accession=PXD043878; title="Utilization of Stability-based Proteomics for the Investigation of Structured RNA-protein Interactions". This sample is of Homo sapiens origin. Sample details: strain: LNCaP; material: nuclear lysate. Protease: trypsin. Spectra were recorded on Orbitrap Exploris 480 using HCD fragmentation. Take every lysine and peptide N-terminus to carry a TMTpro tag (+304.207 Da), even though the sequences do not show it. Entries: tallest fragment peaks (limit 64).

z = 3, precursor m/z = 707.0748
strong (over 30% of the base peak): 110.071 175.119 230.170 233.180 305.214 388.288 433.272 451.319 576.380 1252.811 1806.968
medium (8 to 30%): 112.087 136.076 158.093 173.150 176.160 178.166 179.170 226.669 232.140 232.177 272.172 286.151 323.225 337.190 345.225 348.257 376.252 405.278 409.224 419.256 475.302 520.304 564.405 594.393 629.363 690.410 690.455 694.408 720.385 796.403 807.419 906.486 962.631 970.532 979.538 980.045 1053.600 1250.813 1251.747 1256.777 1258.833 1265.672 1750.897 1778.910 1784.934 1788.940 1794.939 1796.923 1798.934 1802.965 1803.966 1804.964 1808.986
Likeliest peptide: QSAESVSKGGEK (prob. 0.90)
Modifications: only the fixed ones
Calculated monoisotopic mass: 2118.2102 Da
Error: -3.6 ppm
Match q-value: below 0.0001
From protein: Mitochondrial import inner membrane translocase subunit TIM44 (TIMM44, O43615)
Order not shown by the fragments: A3-E4, S7-K8, G9-E11
Annotated peaks:
- 451.319: y1
- 694.408: y4
- 433.272: b1
- 520.304: b2
- 720.385: b4
- 807.419: b5
- 906.486: b6
- 405.278: a1
- 305.214: intact tag